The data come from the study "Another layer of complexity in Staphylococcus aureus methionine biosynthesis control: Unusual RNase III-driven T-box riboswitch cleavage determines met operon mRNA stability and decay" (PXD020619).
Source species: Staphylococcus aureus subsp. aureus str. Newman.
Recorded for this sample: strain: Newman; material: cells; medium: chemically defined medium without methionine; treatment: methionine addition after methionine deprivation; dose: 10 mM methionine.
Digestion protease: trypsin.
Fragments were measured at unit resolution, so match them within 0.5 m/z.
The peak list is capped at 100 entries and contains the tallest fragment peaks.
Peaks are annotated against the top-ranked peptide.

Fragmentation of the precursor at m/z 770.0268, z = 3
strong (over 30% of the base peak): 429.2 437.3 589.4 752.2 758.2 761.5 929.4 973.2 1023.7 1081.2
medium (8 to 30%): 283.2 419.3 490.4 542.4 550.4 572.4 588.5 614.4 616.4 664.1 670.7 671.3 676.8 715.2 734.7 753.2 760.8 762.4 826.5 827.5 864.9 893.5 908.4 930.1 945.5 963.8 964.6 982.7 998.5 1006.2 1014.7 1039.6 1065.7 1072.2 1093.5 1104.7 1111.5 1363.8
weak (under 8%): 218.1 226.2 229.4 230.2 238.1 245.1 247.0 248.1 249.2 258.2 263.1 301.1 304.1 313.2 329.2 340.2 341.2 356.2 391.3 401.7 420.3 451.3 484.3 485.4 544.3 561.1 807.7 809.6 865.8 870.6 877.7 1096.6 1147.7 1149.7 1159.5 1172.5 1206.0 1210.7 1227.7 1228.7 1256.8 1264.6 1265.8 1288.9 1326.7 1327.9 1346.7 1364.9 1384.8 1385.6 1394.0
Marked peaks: y2 +DE (263.1), y4 +ST (451.3), y8 (945.5), y10 +DV (1159.5), y14^2+ (809.6), y15^2+ +K(+8) (877.7), b3 +VND (329.2), b10 (1149.7), b11 +D (1264.6), b12 +V (1363.8), b14^2+ +K(+8)N (807.7), b15^2+ +D (864.9), b16^2+ +E (929.4), b17^2+ +S (973.2), b18^2+ +T (1023.7), b19^2+ +D (1081.2), y12-H2O^2+ (671.3), b18-H2O^2+ (1014.7), b19-H2O^2+ (1072.2), a3 (301.1), b12 iso1 (1364.9)
Potential peptides:
1) VNDLIK(+8)EEAEDVK(+8)NDESTDE | 99%
Share of listed intensity explained: 33%
Species: Staphylococcus aureus
Stretches of unproven order: V1-D3, E7-E10, K13-N14